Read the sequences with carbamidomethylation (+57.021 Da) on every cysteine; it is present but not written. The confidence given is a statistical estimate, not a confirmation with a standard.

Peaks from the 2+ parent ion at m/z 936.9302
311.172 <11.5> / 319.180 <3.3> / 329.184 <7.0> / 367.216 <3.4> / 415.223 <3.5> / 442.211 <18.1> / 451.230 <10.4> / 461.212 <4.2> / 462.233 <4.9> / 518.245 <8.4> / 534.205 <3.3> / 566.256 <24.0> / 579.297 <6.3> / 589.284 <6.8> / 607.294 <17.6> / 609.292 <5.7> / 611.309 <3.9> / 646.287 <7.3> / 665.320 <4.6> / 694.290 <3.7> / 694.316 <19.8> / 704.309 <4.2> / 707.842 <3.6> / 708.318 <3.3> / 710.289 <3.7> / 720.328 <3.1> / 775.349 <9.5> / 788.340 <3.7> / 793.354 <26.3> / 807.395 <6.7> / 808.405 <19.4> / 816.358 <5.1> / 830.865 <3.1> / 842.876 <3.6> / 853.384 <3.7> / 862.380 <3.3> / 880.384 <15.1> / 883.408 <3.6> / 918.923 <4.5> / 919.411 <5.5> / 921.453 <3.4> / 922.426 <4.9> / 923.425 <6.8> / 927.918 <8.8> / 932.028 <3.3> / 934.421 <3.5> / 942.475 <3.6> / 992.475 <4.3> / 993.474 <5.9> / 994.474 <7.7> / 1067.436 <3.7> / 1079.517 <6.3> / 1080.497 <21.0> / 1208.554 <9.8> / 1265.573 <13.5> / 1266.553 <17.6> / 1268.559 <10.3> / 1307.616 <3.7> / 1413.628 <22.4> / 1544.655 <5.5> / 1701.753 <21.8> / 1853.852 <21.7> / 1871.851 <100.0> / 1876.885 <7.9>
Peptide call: AVASMFGESAN(deam)LQDFER (95%)
Monoisotopic mass: 1871.8360 Da
Mass error: +5.3 ppm
Bonds covered: 11 of 16
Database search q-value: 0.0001
Source protein: DUF3300 domain-containing protein (SAMN05444388_102334, A0A1M5J0N9)
Residues whose order the peaks leave open: A1-A3, G7-E8, F15-R17
Annotation: b8 (793.354); y4 (566.256); y12 (1413.628); y9 (1080.497); y5 (694.316); b5-H2O (442.211); b6 (607.294); y11 (1266.553); b9 (880.384); b4-H2O (311.172); y3 (451.230); b8-H2O (775.349); precursor-H2O²⁺ (927.918); b4 (329.184); b6-H2O (589.284); y6 (807.395); a6 (579.297); y8 (993.474); y13 (1544.655); y14²⁺ (816.358); y7 (922.426); b13 (1307.616); y15-H2O²⁺ (842.876); b9-H2O (862.380)

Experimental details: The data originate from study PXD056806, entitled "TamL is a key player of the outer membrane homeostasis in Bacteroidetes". This sample is of Flavobacterium johnsoniae origin. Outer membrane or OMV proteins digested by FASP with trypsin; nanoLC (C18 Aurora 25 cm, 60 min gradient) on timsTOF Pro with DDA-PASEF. Conditions of this sample: medium: CYE medium. Enzymatic digestion was performed using trypsin. MS instrument: timsTOF Pro.